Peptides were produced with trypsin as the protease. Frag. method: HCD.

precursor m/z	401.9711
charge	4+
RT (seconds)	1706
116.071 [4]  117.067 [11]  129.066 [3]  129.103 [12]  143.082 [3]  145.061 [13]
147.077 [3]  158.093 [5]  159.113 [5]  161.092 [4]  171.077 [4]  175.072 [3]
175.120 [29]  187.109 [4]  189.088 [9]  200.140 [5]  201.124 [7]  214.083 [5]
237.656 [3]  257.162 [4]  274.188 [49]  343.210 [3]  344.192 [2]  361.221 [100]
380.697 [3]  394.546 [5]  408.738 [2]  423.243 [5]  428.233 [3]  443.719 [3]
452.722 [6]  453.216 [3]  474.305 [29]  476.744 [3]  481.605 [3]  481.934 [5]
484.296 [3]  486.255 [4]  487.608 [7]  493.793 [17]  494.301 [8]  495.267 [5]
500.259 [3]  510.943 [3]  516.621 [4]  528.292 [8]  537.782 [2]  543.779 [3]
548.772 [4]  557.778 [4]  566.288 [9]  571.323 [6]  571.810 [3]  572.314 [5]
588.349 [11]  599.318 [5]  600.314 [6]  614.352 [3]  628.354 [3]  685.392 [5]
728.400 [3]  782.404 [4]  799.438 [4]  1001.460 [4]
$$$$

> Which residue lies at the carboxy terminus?
Arginine, R.

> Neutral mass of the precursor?
Using (m/z − 1.00728) × 4, the mass is 1603.855 Da.

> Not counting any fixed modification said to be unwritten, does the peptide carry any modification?
No.

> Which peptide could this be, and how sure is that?
GSSTAKKEDINLSVR
Probability correct: 99%

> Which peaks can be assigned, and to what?
m/z 117.067: a2+
m/z 145.061: b2+
m/z 147.077: int. SS-CO
m/z 158.093: y1-NH3+
m/z 159.113: int. SV-CO
m/z 161.092: int. ST-CO
m/z 171.077: int. ST-H2O
m/z 175.072: int. SS
m/z 175.120: y1+
m/z 187.109: int. SV
m/z 189.088: int. ST
m/z 200.140: int. AK
m/z 201.124: int. LS
m/z 214.083: b3-H2O+
m/z 237.656: y4++
m/z 257.162: y2-NH3+
m/z 274.188: y2+
m/z 343.210: y3-H2O+
m/z 344.192: y3-NH3+
m/z 361.221: y3+
m/z 408.738: y7++
m/z 443.719: b9-H2O++
m/z 452.722: b9++
m/z 474.305: y4+
m/z 486.255: int. KEDI
m/z 487.608: y13+++
m/z 500.259: b10-H2O++
m/z 516.621: y14+++
m/z 528.292: y9-H2O++
m/z 557.778: b11-NH3++
m/z 566.288: b11++
m/z 571.323: y5-NH3+
m/z 588.349: y5+
m/z 628.354: y11-NH3++
m/z 799.438: y7-NH3+

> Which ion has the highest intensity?
Ion y3+ is the peak at m/z 361.221: the last 3 residues (SVR), charge 1+.